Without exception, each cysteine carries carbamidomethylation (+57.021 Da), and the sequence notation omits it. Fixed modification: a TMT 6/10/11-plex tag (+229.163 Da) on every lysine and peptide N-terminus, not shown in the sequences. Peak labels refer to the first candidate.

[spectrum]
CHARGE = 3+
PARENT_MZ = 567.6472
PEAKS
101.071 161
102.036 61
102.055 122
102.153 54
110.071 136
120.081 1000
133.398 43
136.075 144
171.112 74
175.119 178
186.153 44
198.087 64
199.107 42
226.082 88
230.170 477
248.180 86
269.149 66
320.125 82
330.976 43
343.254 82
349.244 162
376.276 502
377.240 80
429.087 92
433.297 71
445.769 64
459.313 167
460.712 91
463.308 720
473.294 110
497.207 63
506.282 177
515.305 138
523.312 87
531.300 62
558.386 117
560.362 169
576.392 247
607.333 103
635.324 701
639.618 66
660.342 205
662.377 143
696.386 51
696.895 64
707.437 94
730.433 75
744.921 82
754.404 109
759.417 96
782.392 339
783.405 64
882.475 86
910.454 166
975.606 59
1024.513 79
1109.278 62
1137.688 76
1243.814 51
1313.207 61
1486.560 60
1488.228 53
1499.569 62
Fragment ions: 376.28 (y1+ +K); 463.31 (y2+ +S); 576.39 (y3+ +L); 377.24 (b1+ +F); 506.28 (b2+ +E); 635.32 (b3+ +E); 782.39 (b4+ +F); 910.45 (b5+ +Q); 558.39 (y3-H2O+); 349.24 (a1+); 607.33 (a3+); 101.07 (imm Q); 102.06 (imm E); 120.08 (imm F); 230.17 (cleaved tag)
Peptide candidates:
1. FEEFQNTLSK, probability 0.99
PTMs: only the fixed ones
Formula: C72[13C]8H123N15[15N]2O23
Cleavages seen: 8 of 9
Residues the ladder does not order: N6-T7

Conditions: Taxon: Rattus norvegicus. Sample conditions: strain: INS-1E; material: cell lysate; medium: Krebs-Ringer bicarbonate HEPES buffer; multiplexed conditions: high glucose 16.7 mM and low glucose 2.5 mM at 5, 30 and 60 min. Enzymatic digestion was performed using trypsin. Spectra were acquired on LTQ Orbitrap Elite.